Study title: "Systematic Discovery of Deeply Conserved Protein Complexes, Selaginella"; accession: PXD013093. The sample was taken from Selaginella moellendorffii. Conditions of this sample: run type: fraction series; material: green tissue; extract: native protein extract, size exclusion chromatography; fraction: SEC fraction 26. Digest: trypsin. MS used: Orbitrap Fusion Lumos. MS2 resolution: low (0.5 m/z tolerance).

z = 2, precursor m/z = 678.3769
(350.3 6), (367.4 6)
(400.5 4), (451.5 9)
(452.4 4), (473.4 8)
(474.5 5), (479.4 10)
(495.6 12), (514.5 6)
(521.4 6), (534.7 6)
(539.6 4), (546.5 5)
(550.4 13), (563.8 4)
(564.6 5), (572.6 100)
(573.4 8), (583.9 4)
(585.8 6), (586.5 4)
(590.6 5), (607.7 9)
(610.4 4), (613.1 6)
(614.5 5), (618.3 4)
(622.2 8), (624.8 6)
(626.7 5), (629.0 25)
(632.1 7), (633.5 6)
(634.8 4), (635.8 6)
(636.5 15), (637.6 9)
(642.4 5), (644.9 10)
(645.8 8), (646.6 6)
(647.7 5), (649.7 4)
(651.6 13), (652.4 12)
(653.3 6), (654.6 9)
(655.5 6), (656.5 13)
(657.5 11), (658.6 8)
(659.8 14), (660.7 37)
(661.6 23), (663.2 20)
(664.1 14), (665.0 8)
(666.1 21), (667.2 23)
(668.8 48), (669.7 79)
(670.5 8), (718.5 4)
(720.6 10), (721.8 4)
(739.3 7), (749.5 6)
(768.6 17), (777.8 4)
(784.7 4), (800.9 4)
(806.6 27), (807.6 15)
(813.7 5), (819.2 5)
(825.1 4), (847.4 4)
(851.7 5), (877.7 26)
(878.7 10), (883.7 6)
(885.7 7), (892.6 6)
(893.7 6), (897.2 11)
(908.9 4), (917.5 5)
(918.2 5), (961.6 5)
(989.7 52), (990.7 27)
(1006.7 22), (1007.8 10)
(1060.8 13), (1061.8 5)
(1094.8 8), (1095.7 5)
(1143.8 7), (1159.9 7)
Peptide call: LVHEAGLYANLR [99%]
PTMs: none; Elemental formula: C61H98N18O17; Mass error: +2.6 ppm; Bonds covered: 8 of 11; Measured neutral mass: 1354.739 Da; Order not fixed by the main ion series: A9-R12
Annotation: y4 = 473.4, y5 +Y = 636.5, y6 +L = 749.5, y7 +G = 806.6, y8 +A = 877.7, y9 +E = 1006.7, y10^2 +H = 572.6, y11^2 +V = 622.2, b3 +LVH = 350.3, b4 +E = 479.4, b5 +A = 550.4, b7 +GL = 720.6, b8 +Y = 883.7, y9-NH3 = 989.7, parent-H2O^2 = 669.7, b7 M+1 = 721.8, y7 M+1 = 807.6, y8 M+1 = 878.7, y9-NH3 M+1 = 990.7, y9 M+1 = 1007.8